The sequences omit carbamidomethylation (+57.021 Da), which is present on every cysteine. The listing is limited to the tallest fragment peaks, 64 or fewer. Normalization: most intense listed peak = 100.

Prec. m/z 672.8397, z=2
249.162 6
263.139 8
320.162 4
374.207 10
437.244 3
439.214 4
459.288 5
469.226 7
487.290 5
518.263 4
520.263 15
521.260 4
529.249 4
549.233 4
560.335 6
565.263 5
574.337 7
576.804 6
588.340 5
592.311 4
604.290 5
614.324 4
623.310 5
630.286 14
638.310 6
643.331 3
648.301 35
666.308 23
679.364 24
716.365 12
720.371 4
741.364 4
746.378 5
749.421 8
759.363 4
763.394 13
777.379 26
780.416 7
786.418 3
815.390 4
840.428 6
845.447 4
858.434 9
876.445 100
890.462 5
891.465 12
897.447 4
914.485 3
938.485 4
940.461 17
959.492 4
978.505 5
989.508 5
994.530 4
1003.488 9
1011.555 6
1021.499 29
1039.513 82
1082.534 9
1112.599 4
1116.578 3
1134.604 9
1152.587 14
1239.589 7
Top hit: VYGSGTTPLYLSS (near certain)
Elemental formula: C61H93N13O21; Explained intensity: 56%; Cleavages seen: 8 of 12
Labelled peaks:
b9: 876.445
b10: 1039.513
b7-H2O: 648.301
b10-H2O: 1021.499
y6: 679.364
b7: 666.308
b11: 1152.587
PLY internal: 374.207
b9-H2O: 858.434
y11: 1082.534
b2: 263.139
y4: 469.226
y7: 780.416
a7: 638.310
b6: 565.263
PLYL internal: 487.290
y9: 938.485
b3: 320.162

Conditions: The biological material was derived from Phytophthora nicotianae. Sample details: material: zoospore cell body membrane fraction; time: zoospore stage; medium: V8 liquid medium, then 2% water agar for 7 days, zoospores released in water; extract: membrane-enriched (Mem-PER), SDS-PAGE gel band in-gel tryptic digest. For digestion, trypsin was used. These spectra were measured on timsTOF Pro.